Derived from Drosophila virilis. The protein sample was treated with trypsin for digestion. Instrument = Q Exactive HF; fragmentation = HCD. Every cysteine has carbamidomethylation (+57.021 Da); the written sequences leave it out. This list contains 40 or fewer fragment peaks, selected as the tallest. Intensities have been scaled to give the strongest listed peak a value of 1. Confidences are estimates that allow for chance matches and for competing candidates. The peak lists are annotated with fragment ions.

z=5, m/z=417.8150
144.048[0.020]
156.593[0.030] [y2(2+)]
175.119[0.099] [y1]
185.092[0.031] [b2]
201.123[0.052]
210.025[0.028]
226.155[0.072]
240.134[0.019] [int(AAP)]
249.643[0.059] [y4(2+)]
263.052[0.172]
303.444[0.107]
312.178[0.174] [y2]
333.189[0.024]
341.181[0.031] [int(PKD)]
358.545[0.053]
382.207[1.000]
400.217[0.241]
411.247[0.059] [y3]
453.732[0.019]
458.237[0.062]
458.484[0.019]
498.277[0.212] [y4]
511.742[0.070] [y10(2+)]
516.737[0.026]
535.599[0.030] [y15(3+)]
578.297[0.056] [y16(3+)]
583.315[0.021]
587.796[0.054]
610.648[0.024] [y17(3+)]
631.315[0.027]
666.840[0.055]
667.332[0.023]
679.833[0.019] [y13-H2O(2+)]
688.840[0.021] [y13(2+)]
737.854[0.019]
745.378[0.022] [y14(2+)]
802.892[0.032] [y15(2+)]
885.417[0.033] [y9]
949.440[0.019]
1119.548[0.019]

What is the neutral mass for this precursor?
2084.039 Da, from (m/z − 1.00728) × 5.

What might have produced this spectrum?
1. (ac)-AAAPKDIEKPHGGDSASVHR (confidence 99%)

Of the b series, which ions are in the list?
b2.

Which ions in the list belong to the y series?
y1, y2, y3, y4, y9, y10, y13, y14, y15, y16 and y17.